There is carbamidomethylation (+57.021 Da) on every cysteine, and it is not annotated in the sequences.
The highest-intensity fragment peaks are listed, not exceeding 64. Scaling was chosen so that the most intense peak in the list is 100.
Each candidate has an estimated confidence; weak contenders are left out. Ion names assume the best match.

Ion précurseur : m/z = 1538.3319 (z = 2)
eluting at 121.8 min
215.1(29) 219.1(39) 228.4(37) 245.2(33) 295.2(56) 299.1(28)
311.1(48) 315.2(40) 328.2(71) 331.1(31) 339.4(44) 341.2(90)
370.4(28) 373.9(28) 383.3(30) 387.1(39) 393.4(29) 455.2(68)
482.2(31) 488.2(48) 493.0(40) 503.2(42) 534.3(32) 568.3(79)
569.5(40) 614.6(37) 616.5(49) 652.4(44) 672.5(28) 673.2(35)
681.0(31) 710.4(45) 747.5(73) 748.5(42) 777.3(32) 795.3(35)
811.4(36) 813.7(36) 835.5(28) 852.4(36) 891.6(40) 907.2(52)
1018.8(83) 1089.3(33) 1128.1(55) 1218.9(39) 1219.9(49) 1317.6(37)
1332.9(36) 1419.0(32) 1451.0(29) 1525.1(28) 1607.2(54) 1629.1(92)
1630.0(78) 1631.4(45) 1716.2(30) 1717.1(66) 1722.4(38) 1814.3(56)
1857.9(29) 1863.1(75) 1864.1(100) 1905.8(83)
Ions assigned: {"616.5": "y6", "747.5": "y7", "1419.0": "y14", "1629.1": "y16", "1716.2": "y17", "1863.1": "y18", "215.1": "b2", "1857.9": "b18", "339.4": "b4-H2O", "748.5": "y7 isotope", "1630.0": "y16 isotope", "1864.1": "y18 isotope"}
Potential peptides:
* TLAAAAPDQNIFFSPLSISLSLAMLSLGAR - 90%
Calculated mass: 3074.6474 Da
Error: +0.6 ppm
Share of listed intensity explained: 23%
Precursor neutral mass: 3074.649 Da

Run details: Peptides were generated by digestion with trypsin. Fragmentation was done with HCD. The fragment scans are low resolution (about ±0.5 m/z).